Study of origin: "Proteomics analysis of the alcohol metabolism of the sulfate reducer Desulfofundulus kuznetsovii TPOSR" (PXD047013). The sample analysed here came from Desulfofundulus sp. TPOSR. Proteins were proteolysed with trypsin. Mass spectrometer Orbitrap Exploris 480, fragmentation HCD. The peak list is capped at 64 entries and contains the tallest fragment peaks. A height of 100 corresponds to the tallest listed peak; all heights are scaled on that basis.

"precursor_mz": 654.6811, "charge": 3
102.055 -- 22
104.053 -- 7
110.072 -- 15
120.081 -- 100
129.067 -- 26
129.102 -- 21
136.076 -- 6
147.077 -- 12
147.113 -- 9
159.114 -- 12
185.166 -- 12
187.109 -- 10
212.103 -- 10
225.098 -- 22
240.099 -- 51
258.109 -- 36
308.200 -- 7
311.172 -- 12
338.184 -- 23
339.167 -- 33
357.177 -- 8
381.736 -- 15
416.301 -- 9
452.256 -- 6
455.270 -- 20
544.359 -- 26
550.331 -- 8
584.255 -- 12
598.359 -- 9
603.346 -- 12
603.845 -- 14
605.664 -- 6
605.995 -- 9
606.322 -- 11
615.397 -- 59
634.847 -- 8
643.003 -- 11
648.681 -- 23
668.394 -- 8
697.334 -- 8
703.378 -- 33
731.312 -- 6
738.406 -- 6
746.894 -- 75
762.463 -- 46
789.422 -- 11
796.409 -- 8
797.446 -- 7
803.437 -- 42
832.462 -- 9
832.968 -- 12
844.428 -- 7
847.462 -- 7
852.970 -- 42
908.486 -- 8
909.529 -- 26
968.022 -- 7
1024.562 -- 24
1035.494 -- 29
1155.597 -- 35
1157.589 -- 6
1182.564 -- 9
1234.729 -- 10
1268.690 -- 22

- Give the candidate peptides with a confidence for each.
  EQVISHLMDFFAQRLK [0.99]

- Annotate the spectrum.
  102.06	a1+
104.05	M immonium
110.07	H immonium
120.08	F immonium
129.10	y1-H2O+
147.11	y1+
225.10	int. SH
240.10	b2-H2O+
258.11	b2+
308.20	y5++
338.18	int. ISH
339.17	b3-H2O+
357.18	b3+
381.74	y6++
416.30	y3+
452.26	b4-H2O+
455.27	y7++
544.36	y4+
615.40	y5+
634.85	y10++
648.68	p-H2O+++
703.38	y11++
746.89	y12++
762.46	y6+
789.42	b7-H2O+
803.44	y13++
852.97	y14++
908.49	y15-NH3++
909.53	y7+
1024.56	y8+
1035.49	b9-H2O+
1155.60	y9+
1182.56	b10-H2O+
1268.69	y10+

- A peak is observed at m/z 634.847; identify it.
  m/z: 634.847 | Ion: y10++ | Description: the last 10 residues (LMDFFAQRLK), charge 2+

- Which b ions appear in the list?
  b2 and b3.

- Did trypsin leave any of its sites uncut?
  n = 1; after R14.

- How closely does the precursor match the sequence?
  The error is +1.1 ppm relative to the theoretical m/z of 654.6804.